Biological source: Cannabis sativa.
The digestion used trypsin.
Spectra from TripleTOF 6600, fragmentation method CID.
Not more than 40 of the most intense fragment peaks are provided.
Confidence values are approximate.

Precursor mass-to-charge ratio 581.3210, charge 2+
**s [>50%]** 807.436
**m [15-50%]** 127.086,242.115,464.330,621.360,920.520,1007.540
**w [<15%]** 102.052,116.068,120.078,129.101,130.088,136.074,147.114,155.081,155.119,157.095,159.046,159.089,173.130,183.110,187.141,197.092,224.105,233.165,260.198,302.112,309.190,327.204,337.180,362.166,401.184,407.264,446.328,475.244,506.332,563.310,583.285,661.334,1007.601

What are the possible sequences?
GPSIWDVFIK (0.99)

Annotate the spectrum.
y1 at 147.11; y2 at 260.20; y3 at 407.26; y4 at 506.33; y5 at 621.36; y6 at 807.44; y7 at 920.52; y8 at 1007.54; b2 at 155.08; b3 at 242.12; y1-H2O at 129.10; y1-NH3 at 130.09; b3-H2O at 224.11; a2 at 127.09; int. WD at 302.11; int. WDV at 401.18; imm. F at 120.08